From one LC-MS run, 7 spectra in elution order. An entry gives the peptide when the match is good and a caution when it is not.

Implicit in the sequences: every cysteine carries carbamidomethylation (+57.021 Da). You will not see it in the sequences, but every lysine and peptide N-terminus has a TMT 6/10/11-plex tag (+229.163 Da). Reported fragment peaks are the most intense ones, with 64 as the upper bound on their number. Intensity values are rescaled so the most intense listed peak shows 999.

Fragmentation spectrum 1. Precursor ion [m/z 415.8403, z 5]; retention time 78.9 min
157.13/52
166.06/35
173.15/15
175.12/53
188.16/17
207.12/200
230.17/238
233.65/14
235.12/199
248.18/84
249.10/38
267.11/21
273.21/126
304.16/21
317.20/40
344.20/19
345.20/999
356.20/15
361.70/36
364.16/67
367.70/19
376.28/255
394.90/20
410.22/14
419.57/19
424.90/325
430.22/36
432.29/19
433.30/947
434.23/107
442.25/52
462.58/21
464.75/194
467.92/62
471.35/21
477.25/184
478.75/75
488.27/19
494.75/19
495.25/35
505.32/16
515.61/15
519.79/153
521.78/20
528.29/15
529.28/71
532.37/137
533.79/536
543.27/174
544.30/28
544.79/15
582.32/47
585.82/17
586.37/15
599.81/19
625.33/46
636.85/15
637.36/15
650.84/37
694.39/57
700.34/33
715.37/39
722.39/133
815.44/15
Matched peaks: {"376.28": "y1 +K", "433.30": "y2 +G", "532.37": "y3 +V", "345.20": "b1 +D", "442.25": "b2 +P", "533.79": "b7 2+", "356.20": "b7 3+", "582.32": "b8 2+ +P", "650.84": "b9 2+ +H", "434.23": "b9 3+", "715.37": "b10 2+ +E", "477.25": "b10 3+", "815.44": "b5-NH3", "317.20": "a1", "207.12": "PH-CO internal", "235.12": "PH internal", "249.10": "HE-H2O internal", "267.11": "HE internal", "364.16": "PHE internal", "488.27": "PPHR internal", "625.33": "PHRPH internal", "722.39": "PPHRPH internal", "230.17": "cleaved tag"}
Top candidate: DPPHRPHPHELVGK picked at isotope +1
Posterior probability: 99%
Molecular formula: C88[13C]8H150N26[15N]2O23; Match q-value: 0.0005

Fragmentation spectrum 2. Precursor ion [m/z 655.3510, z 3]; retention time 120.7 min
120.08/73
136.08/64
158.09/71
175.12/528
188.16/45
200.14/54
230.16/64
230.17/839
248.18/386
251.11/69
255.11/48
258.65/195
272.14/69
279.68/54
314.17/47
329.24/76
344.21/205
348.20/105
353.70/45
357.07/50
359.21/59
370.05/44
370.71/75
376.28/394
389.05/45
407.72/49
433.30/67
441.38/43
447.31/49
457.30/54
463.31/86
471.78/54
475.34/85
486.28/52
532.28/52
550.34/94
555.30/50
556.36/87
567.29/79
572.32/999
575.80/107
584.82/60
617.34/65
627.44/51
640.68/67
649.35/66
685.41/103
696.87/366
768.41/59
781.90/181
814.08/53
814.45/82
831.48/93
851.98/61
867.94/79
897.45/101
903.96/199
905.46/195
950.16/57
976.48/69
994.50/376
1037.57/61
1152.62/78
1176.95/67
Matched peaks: none made
Top candidate: unassigned

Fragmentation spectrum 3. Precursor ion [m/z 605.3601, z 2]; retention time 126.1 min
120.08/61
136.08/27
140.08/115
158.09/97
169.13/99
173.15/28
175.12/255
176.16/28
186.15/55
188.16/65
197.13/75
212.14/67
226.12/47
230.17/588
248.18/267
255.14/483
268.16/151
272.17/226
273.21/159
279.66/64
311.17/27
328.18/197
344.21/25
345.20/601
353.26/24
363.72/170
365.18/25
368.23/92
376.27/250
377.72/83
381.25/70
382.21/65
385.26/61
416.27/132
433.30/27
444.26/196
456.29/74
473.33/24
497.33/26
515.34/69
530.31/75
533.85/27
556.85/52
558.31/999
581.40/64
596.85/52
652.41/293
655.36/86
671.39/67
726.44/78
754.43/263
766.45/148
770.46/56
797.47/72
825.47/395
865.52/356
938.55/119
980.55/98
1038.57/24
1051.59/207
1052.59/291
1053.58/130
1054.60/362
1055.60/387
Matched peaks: {"175.12": "y1 +R", "272.17": "y2 +P", "385.26": "y3 +L", "456.29": "y4 +A", "652.41": "y6 +PV", "766.45": "y7 +N", "865.52": "y8 +V", "345.20": "b1 +N[Deamidated]", "444.26": "b2 +V", "558.31": "b3 +N", "655.36": "b4 +P", "754.43": "b5 +V", "825.47": "b6 +A", "938.55": "b7 +L", "158.09": "y1-NH3", "255.14": "y2-NH3", "368.23": "y3-NH3", "416.27": "a2", "530.31": "a3", "726.44": "a5", "797.47": "a6", "596.85": "precursor-NH3 2+", "169.13": "PV-CO internal", "197.13": "PV internal", "268.16": "PVA internal", "311.17": "VNP internal", "381.25": "PVAL internal", "382.21": "NPVA internal", "230.17": "cleaved tag"}
Top candidate: N[Deamidated]VNPVALPR
Posterior probability: 99%
Molecular formula: C51[13C]4H93N14[15N]O15; Mass error: -2.0 ppm; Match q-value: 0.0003

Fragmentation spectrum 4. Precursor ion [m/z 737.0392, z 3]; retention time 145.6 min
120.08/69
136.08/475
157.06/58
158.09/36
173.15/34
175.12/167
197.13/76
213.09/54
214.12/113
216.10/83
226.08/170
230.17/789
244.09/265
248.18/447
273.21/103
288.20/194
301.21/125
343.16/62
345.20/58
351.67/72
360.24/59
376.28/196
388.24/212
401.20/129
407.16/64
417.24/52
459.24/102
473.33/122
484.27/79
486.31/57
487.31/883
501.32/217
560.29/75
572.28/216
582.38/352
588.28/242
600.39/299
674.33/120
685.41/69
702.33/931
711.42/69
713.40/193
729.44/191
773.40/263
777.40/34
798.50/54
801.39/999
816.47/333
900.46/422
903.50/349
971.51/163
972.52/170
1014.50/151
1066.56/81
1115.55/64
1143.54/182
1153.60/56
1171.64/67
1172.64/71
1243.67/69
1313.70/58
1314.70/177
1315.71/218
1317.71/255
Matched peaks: {"376.28": "y1 +K", "487.31": "y2 +E[Dehydrated]", "600.39": "y3 +L", "729.44": "y4 +E", "816.47": "y5 +S", "903.50": "y6 +S", "1066.56": "y7 +Y", "345.20": "b1 +D", "459.24": "b2 +N", "588.28": "b3 +E", "702.33": "b4 +N", "801.39": "b5 +V", "900.46": "b6 +V", "1014.50": "b7 +N", "1143.54": "b8 +E", "582.38": "y3-H2O", "711.42": "y4-H2O", "560.29": "a3", "674.33": "a4", "773.40": "a5", "1115.55": "a8", "214.12": "NV internal", "216.10": "NE-CO internal", "226.08": "NE-H2O internal", "244.09": "NE internal", "343.16": "ENV internal", "407.16": "NEY internal", "136.08": "immonium Y", "230.17": "cleaved tag"}
Top candidate: DNENVVNEYSSELE[Dehydrated]K
Posterior probability: 90%
Molecular formula: C89[13C]8H151N21[15N]2O35; Mass error: +0.3 ppm; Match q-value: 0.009

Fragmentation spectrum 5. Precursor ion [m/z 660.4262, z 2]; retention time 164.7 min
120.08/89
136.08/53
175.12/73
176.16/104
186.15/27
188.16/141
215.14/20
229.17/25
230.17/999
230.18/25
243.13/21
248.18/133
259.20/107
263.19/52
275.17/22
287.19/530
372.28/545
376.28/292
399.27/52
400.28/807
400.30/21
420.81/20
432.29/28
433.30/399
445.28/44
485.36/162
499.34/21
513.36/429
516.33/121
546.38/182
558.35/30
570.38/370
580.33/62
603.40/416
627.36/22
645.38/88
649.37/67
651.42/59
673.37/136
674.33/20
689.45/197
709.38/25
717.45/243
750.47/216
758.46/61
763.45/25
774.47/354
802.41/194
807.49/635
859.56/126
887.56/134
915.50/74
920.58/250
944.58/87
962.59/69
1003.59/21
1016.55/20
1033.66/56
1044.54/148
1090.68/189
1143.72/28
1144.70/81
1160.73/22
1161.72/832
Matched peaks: {"376.28": "y1 +K", "433.30": "y2 +G", "546.38": "y3 +L", "603.40": "y4 +G", "750.47": "y5 +F", "807.49": "y6 +G", "920.58": "y7 +L", "1033.66": "y8 +L", "287.19": "b1 +G", "400.28": "b2 +L", "513.36": "b3 +L", "570.38": "b4 +G", "717.45": "b5 +F", "774.47": "b6 +G", "887.56": "b7 +L", "944.58": "b8 +G", "259.20": "a1", "372.28": "a2", "485.36": "a3", "689.45": "a5", "859.56": "a7", "651.42": "precursor-H2O 2+", "120.08": "immonium F", "230.17": "cleaved tag"}
Top candidate: GLLGFGLGK
Posterior probability: 99%
Molecular formula: C57[13C]8H108N12[15N]2O14; Mass error: -0.0 ppm; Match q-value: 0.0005

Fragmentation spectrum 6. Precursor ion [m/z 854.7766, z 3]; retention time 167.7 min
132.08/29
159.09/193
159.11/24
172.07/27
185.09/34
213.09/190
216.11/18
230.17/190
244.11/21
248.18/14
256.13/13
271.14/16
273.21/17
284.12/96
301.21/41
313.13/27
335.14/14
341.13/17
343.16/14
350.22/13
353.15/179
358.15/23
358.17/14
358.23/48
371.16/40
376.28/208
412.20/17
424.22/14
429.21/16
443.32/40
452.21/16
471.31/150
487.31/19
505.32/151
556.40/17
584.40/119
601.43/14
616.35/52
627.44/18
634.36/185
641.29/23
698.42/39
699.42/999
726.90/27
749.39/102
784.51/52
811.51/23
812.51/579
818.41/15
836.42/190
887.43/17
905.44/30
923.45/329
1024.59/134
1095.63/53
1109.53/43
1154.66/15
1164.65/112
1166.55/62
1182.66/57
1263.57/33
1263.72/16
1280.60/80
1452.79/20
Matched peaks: {"376.28": "y1 +K", "505.32": "y2 +E", "634.36": "y3 +E", "749.39": "y4 +D", "836.42": "y5 +S", "923.45": "y6 +S", "1109.53": "y7 +W", "1166.55": "y8 +G", "1280.60": "y9 +N", "301.21": "b1 +A", "358.23": "b2 +G", "471.31": "b3 +L", "584.40": "b4 +L", "699.42": "b5 +D", "812.51": "b6 +L", "1024.59": "b8 +PD", "1095.63": "b9 +A", "1182.66": "b10 +S", "1452.79": "b13 +VNG", "487.31": "y2-H2O", "616.35": "y3-H2O", "818.41": "y5-H2O", "905.44": "y6-H2O", "1263.57": "y9-NH3", "1164.65": "b10-H2O", "1263.72": "b11-H2O", "273.21": "a1", "443.32": "a3", "556.40": "a4", "784.51": "a6", "1154.66": "a10", "172.07": "NG internal", "185.09": "PD-CO internal", "213.09": "PD internal", "216.11": "GW-CO internal", "244.11": "GW internal", "271.14": "VNG internal", "284.12": "PDA internal", "358.15": "NGW internal", "358.17": "SVNG internal", "371.16": "PDAS internal", "159.09": "immonium W", "230.17": "cleaved tag"}
Top candidate: AGLLDLPDASVNGWSSDEEK picked at isotope +1
Posterior probability: 99%
Molecular formula: C106[13C]8H179N25[15N]2O39; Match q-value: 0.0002

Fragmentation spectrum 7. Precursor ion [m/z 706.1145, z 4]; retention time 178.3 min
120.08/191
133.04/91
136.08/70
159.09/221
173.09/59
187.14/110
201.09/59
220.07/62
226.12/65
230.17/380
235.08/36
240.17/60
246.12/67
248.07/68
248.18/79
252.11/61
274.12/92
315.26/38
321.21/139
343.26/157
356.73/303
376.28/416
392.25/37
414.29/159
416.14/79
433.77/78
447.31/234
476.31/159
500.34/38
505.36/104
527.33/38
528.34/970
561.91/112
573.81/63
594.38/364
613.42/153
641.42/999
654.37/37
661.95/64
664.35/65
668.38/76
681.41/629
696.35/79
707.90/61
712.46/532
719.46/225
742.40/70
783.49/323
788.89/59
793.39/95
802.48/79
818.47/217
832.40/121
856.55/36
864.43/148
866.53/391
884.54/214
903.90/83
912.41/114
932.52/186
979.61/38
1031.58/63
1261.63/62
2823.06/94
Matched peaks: {"376.28": "y1 +K", "447.31": "y2 +A", "594.38": "y3 +F", "681.41": "y4 +S", "818.47": "y5 +H", "932.52": "y6 +N", "1031.58": "y7 +V", "573.81": "y8 2+ +D", "1261.63": "y9 +D", "788.89": "y11 2+ +WE", "832.40": "y12 2+ +S", "912.41": "y13 2+ +C", "343.26": "b1 +L", "414.29": "b2 +A", "528.34": "b3 +N", "641.42": "b4 +L", "712.46": "b5 +A", "783.49": "b6 +A", "884.54": "b7 +T", "903.90": "y13-NH3 2+", "866.53": "b7-H2O", "979.61": "b8-H2O", "315.26": "a1", "500.34": "a3", "613.42": "a4", "856.55": "a7", "173.09": "AT internal", "220.07": "CS-CO internal", "246.12": "SW-CO internal", "248.07": "CS internal", "252.11": "NH internal", "274.12": "SW internal", "120.08": "immonium F", "133.04": "immonium C(cam)", "159.09": "immonium W", "230.17": "cleaved tag"}
Top candidate: LANLAATICSWEDDVNHSFAK picked at isotope +1
Posterior probability: 99%
Molecular formula: C119[13C]8H196N30[15N]2O38S; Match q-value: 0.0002

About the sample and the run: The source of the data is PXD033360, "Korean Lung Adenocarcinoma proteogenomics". The specimen is from Homo sapiens. Experimental condition: material: lung tissue; clinical group: never-smoker lung adenocarcinoma without EGFR or ALK alteration; extract: tryptic peptides, high-pH reversed-phase fraction, global proteome; fraction: 11. Protein digestion was performed with trypsin. Spectra from Q Exactive, fragmentation method HCD.